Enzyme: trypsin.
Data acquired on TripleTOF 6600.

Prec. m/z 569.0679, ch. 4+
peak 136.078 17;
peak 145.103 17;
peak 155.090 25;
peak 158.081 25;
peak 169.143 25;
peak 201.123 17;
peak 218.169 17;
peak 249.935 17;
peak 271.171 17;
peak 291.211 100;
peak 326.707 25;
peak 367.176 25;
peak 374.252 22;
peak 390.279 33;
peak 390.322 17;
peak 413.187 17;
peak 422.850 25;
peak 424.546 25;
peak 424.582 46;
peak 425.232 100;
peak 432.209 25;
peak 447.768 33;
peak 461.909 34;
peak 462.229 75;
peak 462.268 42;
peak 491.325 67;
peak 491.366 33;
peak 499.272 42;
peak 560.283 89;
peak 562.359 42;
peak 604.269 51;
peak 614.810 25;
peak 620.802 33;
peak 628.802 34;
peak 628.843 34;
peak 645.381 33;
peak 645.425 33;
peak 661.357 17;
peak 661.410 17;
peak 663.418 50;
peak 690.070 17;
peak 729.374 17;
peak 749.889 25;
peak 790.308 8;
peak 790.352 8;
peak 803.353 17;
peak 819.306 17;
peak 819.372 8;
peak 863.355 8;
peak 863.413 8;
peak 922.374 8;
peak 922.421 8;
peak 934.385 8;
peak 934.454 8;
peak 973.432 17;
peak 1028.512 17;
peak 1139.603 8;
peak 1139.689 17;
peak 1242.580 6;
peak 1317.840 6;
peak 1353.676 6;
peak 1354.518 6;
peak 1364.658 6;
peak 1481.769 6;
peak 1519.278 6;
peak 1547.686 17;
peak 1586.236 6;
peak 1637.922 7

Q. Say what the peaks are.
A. a1 at 218.17 | y1 at 291.21 | y2 at 390.28 | b3 at 432.21 | b11³⁺ at 462.23 | y3 at 491.33 | b9²⁺ at 560.28 | y4 at 562.36 | b5 at 604.27 | b10²⁺ at 628.80 | y5-H2O at 645.43 | y5 at 663.42 | b7 at 790.35

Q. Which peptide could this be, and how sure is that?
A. (+144.10)-TADGDEGGK(+144.10)HQLITATVK(+144.10)
Assignment confidence: 99%
Next best: none

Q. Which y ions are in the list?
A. y1, y2, y3, y4 and y5.

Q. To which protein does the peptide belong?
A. 23 kDa subunit of oxygen evolving system of photosystem II (COLO4_29888, A0A1R3HCQ1), residues 195 to 212.

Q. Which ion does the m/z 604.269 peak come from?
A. The ion observed at m/z 604.269 is b5. It represents the first 5 residues (TADGD), charge 1+.